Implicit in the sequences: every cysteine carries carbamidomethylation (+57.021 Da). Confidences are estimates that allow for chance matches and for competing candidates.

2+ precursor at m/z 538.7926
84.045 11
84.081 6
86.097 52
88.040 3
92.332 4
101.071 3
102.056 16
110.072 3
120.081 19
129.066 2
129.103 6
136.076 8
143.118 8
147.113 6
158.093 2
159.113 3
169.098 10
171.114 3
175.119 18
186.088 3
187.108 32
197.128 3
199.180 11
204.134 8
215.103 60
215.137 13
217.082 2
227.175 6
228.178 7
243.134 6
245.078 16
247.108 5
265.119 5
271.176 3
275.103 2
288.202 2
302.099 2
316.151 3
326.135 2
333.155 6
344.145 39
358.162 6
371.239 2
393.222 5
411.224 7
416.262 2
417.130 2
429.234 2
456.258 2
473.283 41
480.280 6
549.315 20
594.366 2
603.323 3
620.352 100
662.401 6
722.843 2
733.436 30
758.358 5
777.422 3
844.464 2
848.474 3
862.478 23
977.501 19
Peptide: VDEIFGQLR
Posterior probability: 0.99
Calculated mass: 1075.5662 Da
Mass error: +4.1 ppm
Intensity explained: 75%
Cleavages seen: 8 of 8
Protein match: H/ACA ribonucleoprotein complex subunit 1 (Gar1, Q9CY66)
Precursor neutral mass: 1075.571 Da
Residues the ladder does not order: none
Labelled peaks: {"175.119": "y1", "288.202": "y2", "416.262": "y3", "473.283": "y4", "620.352": "y5", "733.436": "y6", "862.478": "y7", "977.501": "y8", "215.103": "b2", "344.145": "b3", "158.093": "y1-17", "271.176": "y2-17", "456.258": "y4-17", "603.323": "y5-17", "844.464": "y7-18", "326.135": "b3-18", "187.108": "a2", "316.151": "a3", "186.088": "int(GQ)", "215.137": "int(EI-28)", "217.082": "int(DE-28)", "243.134": "int(EI)", "245.078": "int(DE)", "333.155": "int(FGQ)", "358.162": "int(DEI)", "84.045": "imm. E-18", "86.097": "imm. L/I", "88.040": "imm. D", "101.071": "imm. Q", "102.056": "imm. E", "120.081": "imm. F"}

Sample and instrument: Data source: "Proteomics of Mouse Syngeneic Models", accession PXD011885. The sample is from Mus musculus. Recorded for this sample: strain: LLCsr; tumor type: lung cancer; extract: membrane-enriched fraction. The protease here was trypsin. The spectra come from Q Exactive, and fragmentation was by HCD.